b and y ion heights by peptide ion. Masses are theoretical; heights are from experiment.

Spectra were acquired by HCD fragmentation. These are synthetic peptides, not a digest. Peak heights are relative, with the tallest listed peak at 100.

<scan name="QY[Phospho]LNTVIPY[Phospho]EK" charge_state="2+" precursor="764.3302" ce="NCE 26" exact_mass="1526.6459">
<mass_to_charge>147.11 372.10 485.18 616.24 729.32 799.34 828.39 912.42 929.44 1043.48 1156.56</mass_to_charge>
<ab>7 7 7 100 26 7 6 8 7 8 6</ab>
<assignment>"y1" "b2" "b3" "y4" "y5" "b6" "y6" "b7" "y7" "y8" "y9"</assignment>
</scan>

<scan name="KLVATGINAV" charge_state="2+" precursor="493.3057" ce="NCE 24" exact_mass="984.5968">
<mass_to_charge>118.09 189.12 242.19 303.17 341.25 399.25 412.29 416.25 434.77 473.27 513.34 570.36 574.32 645.36 683.45 744.43 797.49 868.53</mass_to_charge>
<ab>32 35 5 15 24 39 14 1 61 4 20 16 6 9 50 2 100 70</ab>
<assignment>"y1" "y2" "b2" "y3" "b3" "b8 2+" "b4" "y4" "b9 2+" "y5" "b5" "b6" "y6" "y7" "b7" "y8" "b8" "b9"</assignment>
</scan>

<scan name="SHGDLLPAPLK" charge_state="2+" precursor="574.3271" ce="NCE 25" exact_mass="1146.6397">
<mass_to_charge>147.11 225.10 260.20 282.12 357.25 360.69 396.21 397.15 428.29 444.73 510.23 525.34 530.81 623.31 638.42 720.37 751.51 791.40 866.53 923.56 1001.54</mass_to_charge>
<ab>9 96 1 8 31 3 3 9 1 5 12 33 28 27 11 1 11 22 8 100 9</ab>
<assignment>"y1" "b2" "y2" "b3" "y3" "b7 2+" "b8 2+" "b4" "y4" "b9 2+" "b5" "y5" "y10 2+" "b6" "y6" "b7" "y7" "b8" "y8" "y9" "b10"</assignment>
</scan>

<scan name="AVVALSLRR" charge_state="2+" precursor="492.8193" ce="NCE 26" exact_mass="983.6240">
<mass_to_charge>171.11 175.12 270.18 322.71 331.22 341.22 358.23 407.77 444.30 454.30 457.30 531.34 541.33 644.42 715.46 810.52 814.53</mass_to_charge>
<ab>68 100 45 9 6 38 17 89 9 10 9 40 11 25 42 96 25</ab>
<assignment>"b2" "y1" "b3" "y5 2+" "y2" "b4" "y6 2+" "y7 2+" "y3" "b5" "y8 2+" "y4" "b6" "y5" "y6" "b8" "y7"</assignment>
</scan>

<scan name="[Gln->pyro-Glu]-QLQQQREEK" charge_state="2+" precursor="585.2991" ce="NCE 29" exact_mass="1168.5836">
<mass_to_charge>147.11 225.12 276.16 353.18 383.20 405.20 409.21 473.24 481.24 529.78 561.30 609.30 689.36 765.40 817.42 894.44 945.47 1023.49</mass_to_charge>
<ab>75 29 40 100 3 14 22 43 25 4 55 7 60 21 59 55 6 91</ab>
<assignment>"y1" "b2" "y2" "b3" "b6 2+" "y3" "y6 2+" "y7 2+" "b4" "y8 2+" "y4" "b5" "y5" "b6" "y6" "b7" "y7" "b8"</assignment>
</scan>

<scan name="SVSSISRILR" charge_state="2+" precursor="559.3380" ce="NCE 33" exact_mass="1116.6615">
<mass_to_charge>175.12 187.11 274.14 288.20 361.17 379.26 401.29 422.77 466.29 515.82 644.42 717.39 830.47 844.54 931.57 943.56</mass_to_charge>
<ab>100 58 13 8 5 5 13 10 23 8 8 15 13 3 19 48</ab>
<assignment>"y1" "b2" "b3" "y2" "b4" "y6 2+" "y3" "y7 2+" "y8 2+" "y9 2+" "y5" "b7" "b8" "y7" "y8" "b9"</assignment>
</scan>

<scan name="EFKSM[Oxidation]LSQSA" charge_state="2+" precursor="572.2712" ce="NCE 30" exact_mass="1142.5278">
<mass_to_charge>177.09 277.12 305.15 392.18 639.28 752.36 839.40 867.42 967.46</mass_to_charge>
<ab>100 9 15 9 12 15 13 19 17</ab>
<assignment>"y2" "b2" "y3" "y4" "b5" "b6" "b7" "y8" "b8"</assignment>
</scan>

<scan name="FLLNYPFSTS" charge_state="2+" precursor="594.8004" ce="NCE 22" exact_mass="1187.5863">
<mass_to_charge>106.05 207.10 261.16 294.13 374.24 488.29 538.25 651.35 701.31 895.47 982.50 1083.55</mass_to_charge>
<ab>12 25 30 12 8 14 100 44 11 21 18 5</ab>
<assignment>"y1" "y2" "b2" "y3" "b3" "b4" "y5" "b5" "y6" "b7" "b8" "b9"</assignment>
</scan>

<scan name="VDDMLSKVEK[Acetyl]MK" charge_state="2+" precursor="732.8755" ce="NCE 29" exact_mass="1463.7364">
<mass_to_charge>147.11 215.10 278.15 330.13 446.25 448.26 461.17 502.79 568.31 574.25 577.30 594.30 625.83 661.29 676.37 683.34 804.46 888.45 891.50 1004.58 1017.49 1135.62 1187.60 1250.65 1318.64 1365.68</mass_to_charge>
<ab>22 11 18 83 4 18 22 9 25 10 22 3 61 4 33 44 27 8 100 38 8 4 13 5 4 3</ab>
<assignment>"y1" "b2" "y2" "b3" "y7 2+" "y3" "b4" "y8 2+" "y9 2+" "b5" "y4" "b10 2+" "y10 2+" "b6" "y5" "y11 2+" "y6" "b8" "y7" "y8" "b9" "y9" "b10" "y10" "b11" "y11"</assignment>
</scan>

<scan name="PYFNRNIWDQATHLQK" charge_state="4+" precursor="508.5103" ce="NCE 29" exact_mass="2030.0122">
<mass_to_charge>147.11 261.12 263.16 275.17 313.68 339.67 349.20 388.26 396.69 408.19 413.23 453.24 470.75 525.31 541.95 546.27 548.60 563.79 586.29 590.97 603.79 620.33 626.36 628.98 645.33 667.82 678.34 697.40 792.38 812.42 822.39 825.46 878.93 885.96 905.46 940.48 1091.54 1126.56 1206.57</mass_to_charge>
<ab>36 80 18 15 13 4 9 29 20 5 11 25 16 38 9 15 11 27 4 100 58 5 53 11 98 18 7 38 11 16 7 15 2 7 18 29 2 7 4</ab>
<assignment>"y1" "b2" "y4 2+" "y2" "y5 2+" "b5 2+" "y6 2+" "y3" "b6 2+" "b3" "y7 2+" "b7 2+" "y8 2+" "y4" "y13 3+" "b8 2+" "b13 3+" "y9 2+" "b14 3+" "y14 3+" "b9 2+" "y10 2+" "y5" "b15 3+" "y15 3+" "b10 2+" "b5" "y6" "b6" "y13 2+" "b13 2+" "y7" "b14 2+" "y14 2+" "b7" "y8" "b8" "y9" "b9"</assignment>
</scan>